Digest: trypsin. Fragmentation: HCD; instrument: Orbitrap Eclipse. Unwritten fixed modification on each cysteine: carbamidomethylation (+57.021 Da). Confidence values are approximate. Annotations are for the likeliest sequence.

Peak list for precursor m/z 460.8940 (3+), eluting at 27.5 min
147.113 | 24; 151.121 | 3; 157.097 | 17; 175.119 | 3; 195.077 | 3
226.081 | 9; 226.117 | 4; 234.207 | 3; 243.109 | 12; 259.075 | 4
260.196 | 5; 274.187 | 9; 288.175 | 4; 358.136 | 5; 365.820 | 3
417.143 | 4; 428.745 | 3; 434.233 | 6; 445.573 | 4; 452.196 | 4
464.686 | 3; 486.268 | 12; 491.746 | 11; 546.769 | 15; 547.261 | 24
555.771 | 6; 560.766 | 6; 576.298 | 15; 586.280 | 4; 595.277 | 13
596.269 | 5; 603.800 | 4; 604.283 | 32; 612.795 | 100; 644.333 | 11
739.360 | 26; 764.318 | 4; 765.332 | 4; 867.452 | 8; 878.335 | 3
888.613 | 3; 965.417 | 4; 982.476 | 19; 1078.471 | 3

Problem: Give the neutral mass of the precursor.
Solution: With 1.00728 as the proton mass, (m/z − 1.00728) × 3 = 1379.660 Da.

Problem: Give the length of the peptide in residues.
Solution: Number of residues: 12.

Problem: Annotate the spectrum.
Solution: y1 +K = 147.11 | y2 +L = 260.20 | y5 +DNS = 576.30 | y6 +Y = 739.36 | y7 +K = 867.45 | y7++ = 434.23 | y8 +D = 982.48 | y8++ = 491.75 | y9++ +Q = 555.77 | y10++ +N = 612.80 | b2 +GV = 157.10 | y9-H2O++ = 546.77 | y9-NH3++ = 547.26 | y10-NH3++ = 604.28 | b8-NH3++ = 452.20 | int. NQ = 243.11 | int. NQD = 358.14

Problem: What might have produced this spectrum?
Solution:
- GVNQDKYDNSLK	very strong, 99%

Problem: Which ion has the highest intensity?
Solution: The peak at m/z 612.795 is the ion y10++, which here means the last 10 residues (NQDKYDNSLK), charge 2+.

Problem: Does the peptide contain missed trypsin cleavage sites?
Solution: 1 missed: after K6.